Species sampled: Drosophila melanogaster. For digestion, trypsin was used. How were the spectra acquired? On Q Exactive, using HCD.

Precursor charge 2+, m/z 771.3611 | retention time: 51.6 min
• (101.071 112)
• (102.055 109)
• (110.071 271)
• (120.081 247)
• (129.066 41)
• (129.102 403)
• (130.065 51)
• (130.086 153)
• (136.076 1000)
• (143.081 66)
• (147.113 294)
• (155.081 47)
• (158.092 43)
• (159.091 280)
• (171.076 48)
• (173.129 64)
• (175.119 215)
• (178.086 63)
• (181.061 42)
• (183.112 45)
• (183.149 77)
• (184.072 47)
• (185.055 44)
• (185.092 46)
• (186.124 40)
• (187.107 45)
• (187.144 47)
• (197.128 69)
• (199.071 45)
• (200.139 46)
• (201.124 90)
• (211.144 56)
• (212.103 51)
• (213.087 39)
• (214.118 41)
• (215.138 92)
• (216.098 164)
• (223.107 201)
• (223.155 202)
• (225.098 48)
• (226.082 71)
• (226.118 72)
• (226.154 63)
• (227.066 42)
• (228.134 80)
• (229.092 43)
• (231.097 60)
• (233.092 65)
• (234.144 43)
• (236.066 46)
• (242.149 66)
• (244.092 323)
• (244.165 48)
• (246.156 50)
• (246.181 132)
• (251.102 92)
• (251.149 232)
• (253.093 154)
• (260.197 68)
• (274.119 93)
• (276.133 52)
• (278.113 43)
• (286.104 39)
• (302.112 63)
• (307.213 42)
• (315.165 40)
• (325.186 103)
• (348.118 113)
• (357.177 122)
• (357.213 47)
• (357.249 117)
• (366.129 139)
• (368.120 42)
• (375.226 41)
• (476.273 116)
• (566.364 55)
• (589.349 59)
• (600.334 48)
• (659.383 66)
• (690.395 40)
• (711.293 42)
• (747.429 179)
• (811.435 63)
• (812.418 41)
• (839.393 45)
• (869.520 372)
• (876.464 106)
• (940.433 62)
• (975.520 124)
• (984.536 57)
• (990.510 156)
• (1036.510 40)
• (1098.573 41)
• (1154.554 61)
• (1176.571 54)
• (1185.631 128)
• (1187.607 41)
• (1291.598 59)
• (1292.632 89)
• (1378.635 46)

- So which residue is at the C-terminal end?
  K = lysine.

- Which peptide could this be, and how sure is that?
  YSDWNEGTLTEVK (0.99)

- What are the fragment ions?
  102.055 is immonium E; 129.102 is y(1)-H2O; 130.086 is y(1)-NH3; 136.076 is immonium Y; 147.113 is y(1); 159.091 is immonium W; 223.107 is a(2); 233.092 is b(2)-H2O; 246.181 is y(2); 251.102 is b(2); 348.118 is b(3)-H2O; 357.213 is y(3)-H2O; 366.129 is b(3); 375.226 is y(3); 476.273 is y(4); 589.349 is y(5); 690.395 is y(6); 747.429 is y(7); 876.464 is y(8); 990.510 is y(9); 1176.571 is y(10); 1291.598 is y(11); 1378.635 is y(12)

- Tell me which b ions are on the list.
  b2 and b3.